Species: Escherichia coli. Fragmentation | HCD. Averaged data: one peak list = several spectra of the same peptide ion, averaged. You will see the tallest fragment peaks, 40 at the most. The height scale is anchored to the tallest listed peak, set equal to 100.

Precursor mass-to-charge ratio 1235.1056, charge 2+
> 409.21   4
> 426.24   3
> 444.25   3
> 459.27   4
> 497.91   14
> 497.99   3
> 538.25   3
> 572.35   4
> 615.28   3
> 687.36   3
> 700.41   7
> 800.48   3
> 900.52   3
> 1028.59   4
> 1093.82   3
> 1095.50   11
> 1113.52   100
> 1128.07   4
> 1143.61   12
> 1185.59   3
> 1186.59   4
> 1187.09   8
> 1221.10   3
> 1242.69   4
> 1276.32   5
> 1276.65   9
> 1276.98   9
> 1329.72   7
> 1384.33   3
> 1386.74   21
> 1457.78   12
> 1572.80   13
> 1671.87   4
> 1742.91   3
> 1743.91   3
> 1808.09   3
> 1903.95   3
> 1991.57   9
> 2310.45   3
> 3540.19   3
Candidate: E(pyro)VVN(deam)AAC(cam)AVDAGSVDQTVQLGQVR [high, 99%]
Modifications: cyclisation to pyroglutamate on E1, deamidation on N4 and carbamidomethylation on C7; Chemical formula: C102H169N31O38S; Calculated monoisotopic mass: 2468.1966 Da; Matched intensity: 32%; Source protein: Type-1 fimbrial protein, A chain (fimA, P04128); Position in protein: 38-61; Organism: Escherichia coli; Residues whose order the peaks leave open: E1-C7, T17-V18, G21-R24
Marked peaks:
459.27  y(4)
572.35  y(5)
700.41  y(6)
900.52  y(8)
1028.59  y(9)
1143.61  y(10)
1242.69  y(11)
1329.72  y(12)
1386.74  y(13)
1457.78  y(14)
1572.80  y(15)
1671.87  y(16)
1742.91  y(17)
1743.91  y(17) M+1